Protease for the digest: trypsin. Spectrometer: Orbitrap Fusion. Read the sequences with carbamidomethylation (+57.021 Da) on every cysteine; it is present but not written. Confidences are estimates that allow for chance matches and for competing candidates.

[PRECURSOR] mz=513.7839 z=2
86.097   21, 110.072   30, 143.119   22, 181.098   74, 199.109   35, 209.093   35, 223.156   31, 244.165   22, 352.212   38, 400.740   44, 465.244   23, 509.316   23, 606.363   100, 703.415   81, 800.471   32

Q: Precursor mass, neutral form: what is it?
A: From (m/z − 1.00728) × 2 we get 1025.553 Da.

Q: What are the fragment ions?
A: 199.109 [a2] | 209.093 [b2-18] | 244.165 [y2] | 352.212 [y7^2+] | 400.740 [y8^2+] | 509.316 [y5] | 606.363 [y6] | 703.415 [y7] | 800.471 [y8]

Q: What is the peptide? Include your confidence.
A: EPPPPPPAPK 99%

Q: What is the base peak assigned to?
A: m/z 606.363 is labelled y6, which refers to the last 6 residues (PPPAPK), charge 1+.

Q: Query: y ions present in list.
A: y2, y5, y6, y7 and y8.

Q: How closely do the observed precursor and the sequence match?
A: The m/z should be 513.7846 in theory, so the error is -1.3 ppm.

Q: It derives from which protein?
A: Flagellar radial spoke protein 1 (RSP1, Q27YU0), residues 334 to 343.